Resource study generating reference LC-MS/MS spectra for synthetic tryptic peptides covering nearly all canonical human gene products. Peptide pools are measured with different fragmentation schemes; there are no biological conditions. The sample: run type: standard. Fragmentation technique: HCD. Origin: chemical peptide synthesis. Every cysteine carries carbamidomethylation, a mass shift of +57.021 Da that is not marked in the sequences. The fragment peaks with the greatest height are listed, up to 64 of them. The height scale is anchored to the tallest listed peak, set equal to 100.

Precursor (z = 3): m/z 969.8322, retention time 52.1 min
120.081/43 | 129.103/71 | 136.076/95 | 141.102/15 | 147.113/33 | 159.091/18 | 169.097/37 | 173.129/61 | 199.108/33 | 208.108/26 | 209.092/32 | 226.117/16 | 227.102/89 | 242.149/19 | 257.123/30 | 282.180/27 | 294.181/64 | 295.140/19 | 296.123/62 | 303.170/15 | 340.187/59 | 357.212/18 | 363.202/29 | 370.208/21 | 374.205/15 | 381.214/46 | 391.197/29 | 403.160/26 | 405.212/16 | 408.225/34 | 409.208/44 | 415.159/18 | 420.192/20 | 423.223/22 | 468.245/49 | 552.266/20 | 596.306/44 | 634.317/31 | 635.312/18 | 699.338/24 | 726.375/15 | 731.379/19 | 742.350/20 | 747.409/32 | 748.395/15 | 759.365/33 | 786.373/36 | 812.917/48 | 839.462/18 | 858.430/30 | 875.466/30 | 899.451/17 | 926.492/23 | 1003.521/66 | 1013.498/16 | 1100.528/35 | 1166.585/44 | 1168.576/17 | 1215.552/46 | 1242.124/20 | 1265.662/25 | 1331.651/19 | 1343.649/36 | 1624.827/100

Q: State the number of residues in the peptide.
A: It contains 25 residues.

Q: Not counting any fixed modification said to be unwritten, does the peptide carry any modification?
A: No.

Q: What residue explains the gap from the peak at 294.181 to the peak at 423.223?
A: With a residue mass of 129.043, glutamate (E) matches the gap of 129.042.

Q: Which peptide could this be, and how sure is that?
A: QPSLPELQQYVPALKDSNLSFEEFK (confidence 0.99)

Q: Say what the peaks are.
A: y1 +K at 147.11, y2 +F at 294.18, y3 +E at 423.22, y4 +E at 552.27, y5 +F at 699.34, y6 +S at 786.37, y7 +L at 899.45, y8 +N at 1013.50, y9 +S at 1100.53, y10 +D at 1215.55, y11 +K at 1343.65, y14 +PAL at 1624.83, y14²⁺ at 812.92, b2 +QP at 226.12, y1-H2O at 129.10, y3-H2O at 405.21, b2-H2O at 208.11, b2-NH3 at 209.09, b3-H2O at 295.14, b3-NH3 at 296.12, b4-H2O at 408.23, b4-NH3 at 409.21, b6-H2O at 634.32, b6-NH3 at 635.31, b7-H2O at 747.41, b7-NH3 at 748.40, b8-H2O at 875.47, b9-H2O at 1003.52, b10-H2O at 1166.59, b11-H2O at 1265.66, internal PA-CO at 141.10, internal PA at 169.10, internal PE-CO at 199.11, internal PE at 227.10, internal LQ at 242.15, internal QQ at 257.12, internal PAL at 282.18, internal LPE at 340.19, internal LKD at 357.21, internal LQQ at 370.21, internal QYV at 391.20, internal PELQ at 468.25, internal PELQQ at 596.31, internal PELQQY at 759.37, F immonium at 120.08, Y immonium at 136.08

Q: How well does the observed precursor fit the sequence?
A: Taking 969.8307 as the calculated m/z, the error equals +1.6 ppm.

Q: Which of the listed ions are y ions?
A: y1, y2, y3, y4, y5, y6, y7, y8, y9, y10, y11 and y14.

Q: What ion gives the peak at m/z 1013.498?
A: Identity of m/z 1013.498: y8 - the last 8 residues (NLSFEEFK), charge 1+.